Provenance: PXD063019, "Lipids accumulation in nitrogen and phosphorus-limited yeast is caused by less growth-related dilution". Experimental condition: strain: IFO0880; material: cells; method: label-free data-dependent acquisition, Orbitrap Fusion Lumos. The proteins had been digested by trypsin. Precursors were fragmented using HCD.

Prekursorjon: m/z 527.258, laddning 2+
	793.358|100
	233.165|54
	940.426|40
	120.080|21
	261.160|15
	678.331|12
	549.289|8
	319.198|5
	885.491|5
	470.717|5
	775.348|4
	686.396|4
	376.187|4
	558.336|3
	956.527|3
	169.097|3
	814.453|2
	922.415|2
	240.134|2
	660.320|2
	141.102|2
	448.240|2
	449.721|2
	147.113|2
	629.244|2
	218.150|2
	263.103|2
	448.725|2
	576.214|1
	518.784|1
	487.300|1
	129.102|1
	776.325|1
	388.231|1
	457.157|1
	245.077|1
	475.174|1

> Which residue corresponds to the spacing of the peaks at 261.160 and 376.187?
Gap: 115.027 | Match: aspartate (D) | Residue mass: 115.027

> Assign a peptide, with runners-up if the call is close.
LFDETETAK
Assignment confidence: secure, 99%

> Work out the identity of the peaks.
120.080,F immonium
129.102,y1-H2O
147.113,y1
218.150,y2
233.165,a2
245.077,internal-DE
261.160,b2
263.103,internal-FD
319.198,y3
376.187,b3
448.240,y4
470.717,y8++
549.289,y5
660.320,y6-H2O
678.331,y6
775.348,y7-H2O
776.325,y7-NH3
793.358,y7
922.415,y8-H2O
940.426,y8

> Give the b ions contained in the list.
b2 and b3.